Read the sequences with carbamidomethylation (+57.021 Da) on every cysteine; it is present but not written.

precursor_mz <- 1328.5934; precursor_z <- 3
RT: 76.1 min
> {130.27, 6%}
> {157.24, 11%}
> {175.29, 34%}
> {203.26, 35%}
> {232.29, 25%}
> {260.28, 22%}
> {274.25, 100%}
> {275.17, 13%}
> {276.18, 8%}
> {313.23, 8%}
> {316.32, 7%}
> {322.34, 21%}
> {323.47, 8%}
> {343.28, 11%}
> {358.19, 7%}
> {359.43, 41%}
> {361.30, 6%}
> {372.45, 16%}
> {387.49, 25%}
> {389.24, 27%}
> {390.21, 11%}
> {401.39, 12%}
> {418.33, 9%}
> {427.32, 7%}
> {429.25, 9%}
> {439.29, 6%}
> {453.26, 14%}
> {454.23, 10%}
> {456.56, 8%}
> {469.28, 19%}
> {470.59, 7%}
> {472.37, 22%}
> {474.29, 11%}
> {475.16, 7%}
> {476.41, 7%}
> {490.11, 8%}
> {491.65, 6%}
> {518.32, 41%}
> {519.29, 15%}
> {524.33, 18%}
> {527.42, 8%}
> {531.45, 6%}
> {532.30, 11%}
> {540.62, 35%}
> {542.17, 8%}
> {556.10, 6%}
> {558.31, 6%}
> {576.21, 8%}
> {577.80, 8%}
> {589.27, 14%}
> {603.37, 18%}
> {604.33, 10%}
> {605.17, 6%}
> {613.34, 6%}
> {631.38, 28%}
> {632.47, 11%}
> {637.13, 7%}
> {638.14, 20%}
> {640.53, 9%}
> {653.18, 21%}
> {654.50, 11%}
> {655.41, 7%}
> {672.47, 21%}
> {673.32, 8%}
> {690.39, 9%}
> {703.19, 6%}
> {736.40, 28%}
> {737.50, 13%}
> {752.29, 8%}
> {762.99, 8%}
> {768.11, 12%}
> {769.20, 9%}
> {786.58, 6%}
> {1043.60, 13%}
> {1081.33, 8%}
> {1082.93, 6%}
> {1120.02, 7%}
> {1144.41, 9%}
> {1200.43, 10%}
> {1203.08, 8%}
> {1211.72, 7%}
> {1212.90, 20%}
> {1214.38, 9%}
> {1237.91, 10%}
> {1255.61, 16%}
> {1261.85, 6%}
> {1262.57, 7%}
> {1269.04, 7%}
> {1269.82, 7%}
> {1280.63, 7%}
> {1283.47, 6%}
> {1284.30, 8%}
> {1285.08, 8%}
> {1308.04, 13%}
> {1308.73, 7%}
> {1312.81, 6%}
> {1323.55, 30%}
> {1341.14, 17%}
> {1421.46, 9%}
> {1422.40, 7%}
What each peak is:
175.29	y1
322.34	y2
469.28	y3
540.62	y4
1212.90	y10
762.99	y13^2+
1200.43	y22^2+
1269.04	y23^2+
1237.91	y34^3+
203.26	b2
274.25	b3
387.49	b4
474.29	b5
603.37	b6
690.39	b7
157.24	y1-H2O
672.47	b7-H2O
786.58	b8-H2O
359.43	a4
673.32	b7-H2O iso1
Top candidate: MAAISESNINLCGSHCGVSIGEDGPSQMALEDLAM[+15.9949]FR - 0.60; or MAAISESNINLCGSHCGVSIGEDGPSQM[+15.9949]ALEDLAMFR - 0.35
Same sequence; the site is what is uncertain.

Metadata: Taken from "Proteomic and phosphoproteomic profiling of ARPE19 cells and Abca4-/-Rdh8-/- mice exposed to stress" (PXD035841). The study's record names Homo sapiens and Mus musculus. Recorded for this sample: genotype: Abca4-/-Rdh8-/- double knockout; material: retina. Protease for the digest: trypsin. The mass spectrometer used was Orbitrap Fusion Lumos, with HCD as the fragmentation method. Fragment tolerance: 0.5 m/z.